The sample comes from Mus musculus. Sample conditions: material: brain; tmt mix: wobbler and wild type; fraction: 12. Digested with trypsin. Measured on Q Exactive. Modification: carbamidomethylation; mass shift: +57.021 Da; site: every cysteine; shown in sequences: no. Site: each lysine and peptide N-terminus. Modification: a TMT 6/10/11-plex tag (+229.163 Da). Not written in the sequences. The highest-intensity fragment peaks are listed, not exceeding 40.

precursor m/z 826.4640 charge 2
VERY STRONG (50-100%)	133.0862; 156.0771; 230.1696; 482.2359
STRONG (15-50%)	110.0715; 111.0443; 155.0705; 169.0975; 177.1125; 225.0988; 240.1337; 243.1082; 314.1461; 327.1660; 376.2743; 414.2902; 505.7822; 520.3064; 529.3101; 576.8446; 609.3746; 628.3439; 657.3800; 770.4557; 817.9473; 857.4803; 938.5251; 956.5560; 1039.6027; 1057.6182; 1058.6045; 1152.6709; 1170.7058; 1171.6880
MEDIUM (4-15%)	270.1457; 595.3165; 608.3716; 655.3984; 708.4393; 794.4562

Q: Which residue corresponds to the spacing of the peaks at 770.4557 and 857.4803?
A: The match is serine (S): gap 87.0246, residue mass 87.0320.

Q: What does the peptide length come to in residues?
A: It has 14 residues.

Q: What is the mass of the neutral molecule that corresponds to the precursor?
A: First m/z − 1.00728, then × 2: 1650.913 Da.

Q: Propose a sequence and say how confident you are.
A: LAENLSVTLPAASH, near certain, 99%

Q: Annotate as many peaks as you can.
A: y1 = 156.0771, y2 = 243.1082, y3 = 314.1461, y5 = 482.2359, y6 = 595.3165, b2 = 414.2902, b4 = 657.3800, b5 = 770.4557, b6 = 857.4803, b7 = 956.5560, b8 = 1057.6182, b9 = 1170.7058, y2-H2O = 225.0988, b8-H2O = 1039.6027, b9-H2O = 1152.6709, p-NH3^2+ = 817.9473, int(PA) = 169.0975, int(PAA) = 240.1337, int(PAAS) = 327.1660, imm. H = 110.0715, intact tag = 230.1696

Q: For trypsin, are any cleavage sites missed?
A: No missed cleavages.

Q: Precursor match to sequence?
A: A theoretical m/z of 826.4645 puts the error at -0.6 ppm.